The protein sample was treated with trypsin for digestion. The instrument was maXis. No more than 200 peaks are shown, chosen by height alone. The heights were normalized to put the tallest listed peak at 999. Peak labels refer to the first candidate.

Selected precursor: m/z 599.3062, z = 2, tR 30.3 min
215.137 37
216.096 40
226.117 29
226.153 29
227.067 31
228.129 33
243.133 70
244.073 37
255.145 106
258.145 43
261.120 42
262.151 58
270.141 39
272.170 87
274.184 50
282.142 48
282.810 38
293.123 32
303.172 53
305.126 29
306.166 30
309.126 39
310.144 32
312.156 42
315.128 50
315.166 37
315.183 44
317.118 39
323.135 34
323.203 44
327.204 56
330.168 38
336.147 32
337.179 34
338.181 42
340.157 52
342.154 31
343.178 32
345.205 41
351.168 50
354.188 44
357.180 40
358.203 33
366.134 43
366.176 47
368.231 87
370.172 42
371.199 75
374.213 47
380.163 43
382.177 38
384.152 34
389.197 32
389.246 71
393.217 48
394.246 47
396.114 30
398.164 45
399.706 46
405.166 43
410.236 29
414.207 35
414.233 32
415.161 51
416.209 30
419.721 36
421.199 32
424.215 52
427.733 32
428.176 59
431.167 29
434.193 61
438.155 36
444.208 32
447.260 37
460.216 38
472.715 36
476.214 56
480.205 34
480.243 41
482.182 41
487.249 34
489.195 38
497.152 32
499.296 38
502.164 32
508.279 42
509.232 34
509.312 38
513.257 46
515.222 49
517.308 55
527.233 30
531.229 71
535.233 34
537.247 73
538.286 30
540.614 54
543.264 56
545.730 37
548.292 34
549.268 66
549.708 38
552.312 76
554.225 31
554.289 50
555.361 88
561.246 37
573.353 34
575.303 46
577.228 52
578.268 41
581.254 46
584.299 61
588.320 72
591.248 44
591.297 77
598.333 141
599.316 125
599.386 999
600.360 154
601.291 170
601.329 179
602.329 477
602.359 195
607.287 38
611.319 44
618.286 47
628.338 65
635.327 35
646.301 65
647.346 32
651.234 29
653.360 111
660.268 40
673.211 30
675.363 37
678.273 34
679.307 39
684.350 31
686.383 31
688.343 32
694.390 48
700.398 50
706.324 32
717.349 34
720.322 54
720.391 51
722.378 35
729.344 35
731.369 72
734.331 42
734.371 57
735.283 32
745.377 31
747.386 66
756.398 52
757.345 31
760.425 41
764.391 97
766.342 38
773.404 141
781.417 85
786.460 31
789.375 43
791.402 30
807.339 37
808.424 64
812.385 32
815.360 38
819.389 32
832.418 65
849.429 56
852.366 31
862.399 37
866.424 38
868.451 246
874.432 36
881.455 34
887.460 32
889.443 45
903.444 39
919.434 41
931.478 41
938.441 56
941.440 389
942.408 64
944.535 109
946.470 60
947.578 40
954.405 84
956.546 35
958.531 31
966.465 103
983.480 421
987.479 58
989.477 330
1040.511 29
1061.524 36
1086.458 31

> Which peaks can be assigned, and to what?
983.480 y8, 868.451 y7, 653.360 y5, 764.391 y6-NH3, 781.417 y6, 552.312 y4, 389.246 y3, 646.301 b6, 312.156 b3-H2O, 330.168 b3, 215.137 b2

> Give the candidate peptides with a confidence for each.
1. TLDSQTYTLR, 0.99

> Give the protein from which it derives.
Ubiquitin-like domain-containing protein (C24_LOCUS23158, A0A5S9Y728), residues 56 to 65 (not unique: other genes encoding it, 1).

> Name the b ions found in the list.
b2, b3 and b6.

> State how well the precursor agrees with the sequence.
A theoretical m/z of 599.3091 puts the error at -4.9 ppm.